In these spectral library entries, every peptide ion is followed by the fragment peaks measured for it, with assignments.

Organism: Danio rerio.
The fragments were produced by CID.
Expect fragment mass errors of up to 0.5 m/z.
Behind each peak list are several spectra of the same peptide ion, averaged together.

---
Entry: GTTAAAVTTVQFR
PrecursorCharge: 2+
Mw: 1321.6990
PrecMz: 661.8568
mass_to_charge: [321.80,450.00,473.00,540.00,549.00,554.20,572.00,587.80,613.60,619.20,624.40,633.80,643.60,651.00,655.20,659.60,751.20,774.20,855.20,921.40,984.00,1001.40]
relInt: [44.3,88.2,27.5,27.4,46.3,20.7,38.9,26.0,37.4,27.5,100.0,33.5,80.4,98.3,46.3,75.2,51.1,56.3,62.5,25.4,33.4,26.8]
label: ["y2","y3","b6",null,"y4","b7-18","b7",null,null,null,null,null,null,null,"b8-18",null,"y6","b9","b10-18","y8",null,"b11"]
How sure: firm, 99%

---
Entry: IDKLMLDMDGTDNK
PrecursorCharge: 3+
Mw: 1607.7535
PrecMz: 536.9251
mass_to_charge: [247.00,261.00,390.80,391.20,415.20,415.80,434.40,442.80,443.40,448.20,466.80,470.40,475.20,477.40,480.80,481.40,504.80,513.60,516.20,517.20,519.20,519.60,520.40,525.00,525.60,526.40,527.40,528.60,529.40,531.00,534.20,582.80,583.40,584.40,601.40,602.40,631.40,649.40,650.40,665.80,666.40,674.80,675.40,675.80,690.80,691.40,714.60,715.60,716.40,717.40,732.40,739.40,748.40,749.00,749.40,762.20,780.40,829.40,830.40,831.40,847.40,848.40,895.40,960.60]
relInt: [7.8,20.2,13.3,9.3,16.3,5.9,8.0,9.4,6.0,6.3,23.6,7.2,8.4,12.0,9.6,5.7,10.4,7.2,16.2,8.7,6.7,9.7,7.7,14.5,17.5,6.8,5.3,8.2,9.9,100.0,14.3,7.9,5.7,6.4,20.3,6.7,12.5,66.6,18.9,8.0,6.2,14.2,8.1,5.4,39.7,23.7,16.7,8.8,7.6,5.2,6.0,8.4,25.7,14.8,9.6,6.0,13.0,18.6,10.5,5.9,9.7,5.2,9.5,5.5]
label: [null,null,"y7^2",null,"b7^2",null,null,null,null,"y8^2",null,"b4",null,"y4","b8^2",null,"y9^2",null,null,null,null,null,null,null,null,null,null,null,"b9-18^2","p-18^3","y5",null,"b5-18","b5-17","b5","b5 M+1","y6-18","y6","y6 M+1",null,null,"b12^2",null,null,"y12^2",null,"b6","b6 M+1",null,null,null,null,"y13^2",null,null,null,"y7","b7","b7 M+1",null,null,null,"y8","b8"]
How sure: firm, 99%